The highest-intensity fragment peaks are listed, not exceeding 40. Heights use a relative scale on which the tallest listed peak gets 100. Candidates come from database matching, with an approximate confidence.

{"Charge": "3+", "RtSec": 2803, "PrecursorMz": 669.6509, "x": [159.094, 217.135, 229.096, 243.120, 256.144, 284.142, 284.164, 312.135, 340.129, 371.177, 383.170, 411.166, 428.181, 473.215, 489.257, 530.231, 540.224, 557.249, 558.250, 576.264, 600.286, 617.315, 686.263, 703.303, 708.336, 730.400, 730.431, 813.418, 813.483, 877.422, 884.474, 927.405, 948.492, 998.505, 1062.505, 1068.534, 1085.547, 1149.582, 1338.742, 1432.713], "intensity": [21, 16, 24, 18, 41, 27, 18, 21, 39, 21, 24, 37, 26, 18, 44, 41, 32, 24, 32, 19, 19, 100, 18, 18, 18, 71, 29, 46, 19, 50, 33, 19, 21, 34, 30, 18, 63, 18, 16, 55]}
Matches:
  GAGGNAFPWSNAM[+15.9949]LQWQR (prob. 0.99)
PTMs: oxidation on M13
Intensity explained: 70%
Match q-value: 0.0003
Protein match: Beta-fructofuranosidase 1 (LOC542324, B6T0A9)
Residues: 107-124
Protein's organism: Zea mays
Peak annotations:
  159.094 imm. W
  229.096 int GGN
  256.144 int PW-CO
  284.142 int PW
  340.129 b5-NH3
  371.177 int PWS
  411.166 b6-NH3
  428.181 b6
  489.257 y3
  557.249 b7-H2O
  558.250 b7-NH3
  600.286 y4-NH3
  617.315 y4
  708.336 y11-NH3++
  730.400 y5
  877.422 y6
  884.474 y7-CH4SO
  927.405 b10-H2O
  948.492 y7
  998.505 y8-CH4SO
  1062.505 y8
  1085.547 y9-CH4SO
  1149.582 y9
  1432.713 y11

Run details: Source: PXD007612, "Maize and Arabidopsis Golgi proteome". The study covers Arabidopsis thaliana and Zea mays. The study compares the proteomes of ER and Golgi membranes isolated by flotation centrifugation from etiolated maize coleoptiles and young Arabidopsis leaves, focusing on cell wall synthesis enzymes. Maize Golgi membranes were further separated by free-flow electrophoresis into fractions to examine how the proteins are distributed across them. Cleaved with trypsin. Acquisition instrument: TripleTOF 5600.